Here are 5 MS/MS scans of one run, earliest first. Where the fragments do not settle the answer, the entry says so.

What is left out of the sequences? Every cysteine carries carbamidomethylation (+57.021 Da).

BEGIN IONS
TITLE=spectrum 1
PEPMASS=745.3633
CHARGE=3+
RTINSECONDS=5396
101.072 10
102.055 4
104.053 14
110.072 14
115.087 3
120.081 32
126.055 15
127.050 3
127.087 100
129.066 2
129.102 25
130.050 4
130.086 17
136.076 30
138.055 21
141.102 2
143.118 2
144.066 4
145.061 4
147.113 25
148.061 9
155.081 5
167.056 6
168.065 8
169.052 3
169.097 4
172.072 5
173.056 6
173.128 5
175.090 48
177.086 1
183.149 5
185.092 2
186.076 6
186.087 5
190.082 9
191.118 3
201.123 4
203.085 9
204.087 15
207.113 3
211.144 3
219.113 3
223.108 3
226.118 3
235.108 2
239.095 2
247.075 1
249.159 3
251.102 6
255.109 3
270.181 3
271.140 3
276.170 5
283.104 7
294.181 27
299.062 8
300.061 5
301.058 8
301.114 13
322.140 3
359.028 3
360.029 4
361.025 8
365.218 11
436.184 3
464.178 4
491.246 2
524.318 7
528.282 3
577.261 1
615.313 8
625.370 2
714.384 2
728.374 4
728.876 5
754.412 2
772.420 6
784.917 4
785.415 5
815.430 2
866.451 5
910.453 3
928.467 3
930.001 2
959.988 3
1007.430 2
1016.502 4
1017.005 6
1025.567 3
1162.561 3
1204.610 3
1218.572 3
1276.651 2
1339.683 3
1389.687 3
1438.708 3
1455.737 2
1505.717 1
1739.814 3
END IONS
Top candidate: AMN(+0.98)GQYLCNRPITVSYAFK
Confidence: 90%
Alternative assignments: AMNGQ(+0.98)YLCNRPITVSYAFK (prob. 10%)
Monoisotopic mass: 2233.0660 Da; Protein: Splicing factor 3B subunit 4 (SF3B4, Q15427); Position in protein: 161-179; Organism: Homo sapiens
Peak identities, taking the likeliest candidate: 101.072 [Imm-Q], 104.053 [Imm-M], 120.081 [Imm-F], 129.102 [y1-H2O], 130.086 [y1-NH3], 136.076 [Imm-Y], 147.113 [y1], 175.090 [a2], 203.085 [b2], 276.170 [y2-H2O], 294.181 [y2], 301.114 [internal N(+0.98)GQ], 322.140 [internal SYA], 365.218 [y3], 464.178 [internal N(+0.98)GQY], 528.282 [y4], 615.313 [y5], 714.384 [y6], 728.374 [y12++], 728.876 [y12++ iso1], 784.917 [y13++], 785.415 [y13++ iso1], 815.430 [y7], 866.451 [y14++], 1016.502 [y17++], 1017.005 [y17++ iso1], 1025.567 [y9], 1438.708 [y12-NH3], 1455.737 [y12]

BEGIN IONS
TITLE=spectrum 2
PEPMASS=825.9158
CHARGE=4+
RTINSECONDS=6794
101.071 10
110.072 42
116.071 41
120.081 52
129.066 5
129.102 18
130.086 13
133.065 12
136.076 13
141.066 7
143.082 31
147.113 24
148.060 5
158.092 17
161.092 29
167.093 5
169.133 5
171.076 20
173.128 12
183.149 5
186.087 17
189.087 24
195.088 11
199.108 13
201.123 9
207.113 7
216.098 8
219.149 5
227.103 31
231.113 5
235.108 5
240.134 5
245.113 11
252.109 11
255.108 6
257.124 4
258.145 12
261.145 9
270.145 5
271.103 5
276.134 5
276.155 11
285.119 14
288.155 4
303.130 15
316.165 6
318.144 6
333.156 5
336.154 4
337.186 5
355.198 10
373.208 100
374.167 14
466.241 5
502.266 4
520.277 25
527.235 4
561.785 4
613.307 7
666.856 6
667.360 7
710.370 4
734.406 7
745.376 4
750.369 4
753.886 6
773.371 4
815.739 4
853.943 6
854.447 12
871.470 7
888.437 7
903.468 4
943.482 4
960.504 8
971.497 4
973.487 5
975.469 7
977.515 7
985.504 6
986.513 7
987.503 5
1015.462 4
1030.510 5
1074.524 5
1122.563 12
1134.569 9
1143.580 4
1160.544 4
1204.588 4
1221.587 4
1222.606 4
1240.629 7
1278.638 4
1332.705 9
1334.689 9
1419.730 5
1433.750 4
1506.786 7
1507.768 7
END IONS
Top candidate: STNASFTLGHGFQFVSLSSPLHNHTLFPEK
Confidence: 99%
Alternative assignments: nothing close
Monoisotopic mass: 3299.6364 Da; Protein: Zinc finger protein 281 (ZNF281, Q9Y2X9); Position in protein: 679-708; Organism: Homo sapiens
Peak identities: 101.071 [Imm-Q], 110.072 [Imm-H], 120.081 [Imm-F], 129.102 [y1-H2O], 130.086 [y1-NH3], 147.113 [y1], 158.092 [internal NA-CO], 161.092 [a2], 167.093 [internal GH-CO], 171.076 [b2-H2O], 173.128 [internal SL-CO], 186.087 [internal NA], 189.087 [b2], 195.088 [internal GH], 199.108 [internal PE-CO], 201.123 [internal SL], 207.113 [internal SF-CO], 216.098 [internal TN], 227.103 [internal PE], 235.108 [internal SF], 252.109 [internal HN], 258.145 [y2-H2O], 270.145 [internal SLS-H2O], 276.134 [internal FQ], 276.155 [y2], 285.119 [b3-H2O], 288.155 [internal SLS], 303.130 [b3], 318.144 [internal SFT-H2O], 333.156 [internal GFQ], 336.154 [internal SFT], 355.198 [y3-H2O], 373.208 [y3], 374.167 [b4], 466.241 [internal NHTL], 502.266 [y4-H2O], 520.277 [y4], 561.785 [y9++], 666.856 [y11++], 667.360 [y11++ iso1], 710.370 [y12++], 734.406 [y6], 745.376 [y13-NH3++], 753.886 [y13++], 853.943 [y15++], 854.447 [y7-NH3], 871.470 [y7], 985.504 [y8], 986.513 [y8 iso1], 1122.563 [y9], 1134.569 [y20-NH3++], 1332.705 [y11], 1419.730 [y12]

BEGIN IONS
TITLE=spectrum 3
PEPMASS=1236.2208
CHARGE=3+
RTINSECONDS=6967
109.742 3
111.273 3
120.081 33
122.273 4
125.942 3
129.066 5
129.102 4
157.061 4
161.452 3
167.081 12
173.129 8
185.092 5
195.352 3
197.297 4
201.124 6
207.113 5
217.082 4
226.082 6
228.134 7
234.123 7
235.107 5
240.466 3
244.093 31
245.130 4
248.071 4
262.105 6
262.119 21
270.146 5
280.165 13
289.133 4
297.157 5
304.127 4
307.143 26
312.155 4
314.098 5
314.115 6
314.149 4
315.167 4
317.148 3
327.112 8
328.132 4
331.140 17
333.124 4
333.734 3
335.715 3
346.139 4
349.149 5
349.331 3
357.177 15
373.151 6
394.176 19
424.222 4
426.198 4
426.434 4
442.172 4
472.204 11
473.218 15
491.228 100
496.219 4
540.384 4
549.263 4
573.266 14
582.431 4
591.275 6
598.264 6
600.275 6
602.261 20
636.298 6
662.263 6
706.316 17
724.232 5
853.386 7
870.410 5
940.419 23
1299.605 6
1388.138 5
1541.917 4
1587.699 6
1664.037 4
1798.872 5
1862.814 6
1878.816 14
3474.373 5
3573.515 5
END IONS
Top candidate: SSSLNFSFPSLPTMGQM(+15.99)PGHSSDTSGLSFSQPSCK
Confidence: 45%
Alternative assignments: SSSLNFSFPSLPTM(+15.99)GQMPGHSSDTSGLSFSQPSCK (prob. 45%)
Protein: Cyclin-T1 (CCNT1, O60563); Position in protein: 597-631; Organism: Homo sapiens
Peak identities, taking the likeliest candidate: 120.081 [Imm-F], 129.102 [y1-H2O], 157.061 [b2-H2O], 167.081 [internal PS-H2O], 173.129 [internal SL-CO], 185.092 [internal PS], 201.124 [internal SL], 207.113 [internal FS-CO], 217.082 [internal DT], 228.134 [internal LN], 234.123 [internal NF-CO], 235.107 [internal FS], 244.093 [b3-H2O], 245.130 [internal FP], 248.071 [internal SC], 262.105 [b3], 262.119 [internal NF], 289.133 [y2-H2O], 297.157 [internal SLN-H2O], 307.143 [y2], 315.167 [internal SLN], 331.140 [internal NFS-H2O], 333.124 [internal GQM(+15.99)], 349.149 [internal NFS], 357.177 [b4-H2O], 373.151 [internal QM(+15.99)P], 394.176 [y3], 472.204 [b5-NH3], 473.218 [y4-H2O], 491.228 [y4], 496.219 [internal NFSF], 602.261 [y5-NH3], 636.298 [b6], 662.263 [internal PTMGQM(+15.99)], 706.316 [y6], 853.386 [y7], 940.419 [y8], 1587.699 [y15], 1878.816 [y18]

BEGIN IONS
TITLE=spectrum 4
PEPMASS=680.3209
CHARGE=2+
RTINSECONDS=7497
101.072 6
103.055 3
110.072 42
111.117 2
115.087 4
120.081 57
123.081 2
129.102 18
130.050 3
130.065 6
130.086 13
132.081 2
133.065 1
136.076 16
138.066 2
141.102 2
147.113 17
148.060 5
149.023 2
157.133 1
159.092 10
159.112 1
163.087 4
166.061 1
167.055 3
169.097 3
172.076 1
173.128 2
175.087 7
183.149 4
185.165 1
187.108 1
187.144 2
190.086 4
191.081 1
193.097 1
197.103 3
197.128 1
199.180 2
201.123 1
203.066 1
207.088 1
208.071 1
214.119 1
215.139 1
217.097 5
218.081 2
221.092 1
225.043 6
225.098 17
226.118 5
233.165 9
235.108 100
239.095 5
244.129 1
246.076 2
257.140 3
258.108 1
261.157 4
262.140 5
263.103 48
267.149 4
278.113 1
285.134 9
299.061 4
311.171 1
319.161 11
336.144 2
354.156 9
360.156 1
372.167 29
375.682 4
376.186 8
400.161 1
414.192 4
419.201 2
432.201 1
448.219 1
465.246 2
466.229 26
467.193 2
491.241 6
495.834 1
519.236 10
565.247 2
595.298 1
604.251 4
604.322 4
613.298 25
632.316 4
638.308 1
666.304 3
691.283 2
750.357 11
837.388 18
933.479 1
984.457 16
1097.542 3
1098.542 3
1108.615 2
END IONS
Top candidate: DFIFSHFFGDK
Confidence: 99%
Alternative assignments: nothing close
Monoisotopic mass: 1358.6295 Da; Protein: Pre-B-cell leukemia transcription factor-interacting protein 1 (PBXIP1, Q96AQ6); Position in protein: 686-696; Organism: Homo sapiens
Peak identities: 110.072 [Imm-H], 120.081 [Imm-F], 129.102 [y1-H2O], 130.086 [y1-NH3], 147.113 [y1], 197.103 [internal SH-CO], 207.088 [internal SH-H2O], 225.098 [internal SH], 233.165 [internal FI-CO], 235.108 [a2], 244.129 [y2-H2O], 257.140 [internal HF-CO], 261.157 [internal FI], 262.140 [y2], 263.103 [b2], 285.134 [internal HF], 319.161 [y3], 354.156 [internal FSH-H2O], 372.167 [internal FSH], 375.682 [y6++], 376.186 [b3], 419.201 [y7++], 432.201 [internal HFF], 448.219 [y4-H2O], 466.229 [y4], 467.193 [internal FFGD], 519.236 [internal FSHF], 613.298 [y5], 750.357 [y6], 837.388 [y7], 984.457 [y8], 1097.542 [y9], 1098.542 [y9 iso1]

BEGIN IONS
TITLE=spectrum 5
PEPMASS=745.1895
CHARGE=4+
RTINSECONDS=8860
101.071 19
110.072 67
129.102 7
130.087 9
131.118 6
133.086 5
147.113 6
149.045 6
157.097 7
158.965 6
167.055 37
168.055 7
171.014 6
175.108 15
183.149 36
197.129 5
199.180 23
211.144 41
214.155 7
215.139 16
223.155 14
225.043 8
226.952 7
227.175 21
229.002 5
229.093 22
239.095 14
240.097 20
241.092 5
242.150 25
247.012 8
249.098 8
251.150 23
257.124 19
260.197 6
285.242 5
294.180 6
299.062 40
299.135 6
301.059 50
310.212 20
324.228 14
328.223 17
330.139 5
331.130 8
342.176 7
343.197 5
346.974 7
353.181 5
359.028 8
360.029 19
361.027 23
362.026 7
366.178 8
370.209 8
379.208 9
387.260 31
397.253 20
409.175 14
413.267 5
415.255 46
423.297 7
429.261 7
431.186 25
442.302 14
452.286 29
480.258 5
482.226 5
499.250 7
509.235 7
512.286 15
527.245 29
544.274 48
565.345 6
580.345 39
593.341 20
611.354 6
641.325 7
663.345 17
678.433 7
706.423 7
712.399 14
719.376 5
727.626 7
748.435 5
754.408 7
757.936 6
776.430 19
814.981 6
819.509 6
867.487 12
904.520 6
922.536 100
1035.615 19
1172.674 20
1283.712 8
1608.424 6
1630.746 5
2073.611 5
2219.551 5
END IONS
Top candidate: TTNNIPLLQQILLTLQHLPLTVDHLK picked at isotope +1
Confidence: 90%
Alternative assignments: nothing close
Monoisotopic mass: 2975.7172 Da; Protein: Serine/threonine-protein phosphatase 1 regulatory subunit 10 (PPP1R10, Q96QC0); Position in protein: 84-109; Organism: Homo sapiens
Peak identities: 101.071 [Imm-Q], 110.072 [Imm-H], 129.102 [y1-H2O], 130.087 [y1-NH3], 147.113 [y1], 175.108 [a2], 260.197 [y2], 299.135 [b3-H2O], 310.212 [internal LLT-H2O], 324.228 [internal IPL], 328.223 [internal LLT], 330.139 [internal TNN], 342.176 [internal NNI], 343.197 [internal TLQ], 366.178 [internal DHL], 370.209 [internal LQQ], 379.208 [internal LQH], 397.253 [y3], 431.186 [b4], 452.286 [internal PLLQ], 480.258 [internal TLQH], 512.286 [y4], 527.245 [b5-NH3], 544.274 [b5], 580.345 [internal PLLQQ], 593.341 [y5-H2O], 611.354 [y5], 641.325 [b6], 663.345 [internal PLTVDH], 712.399 [y6], 754.408 [b7], 757.936 [y13++], 867.487 [b8], 904.520 [y8-H2O], 922.536 [y8], 1035.615 [y9], 1172.674 [y10], 1283.712 [y11-NH3]

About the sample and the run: Organism(s): Homo sapiens. Sample conditions: material: cells; method: Q Exactive LC-MS/MS. Fragmented by HCD.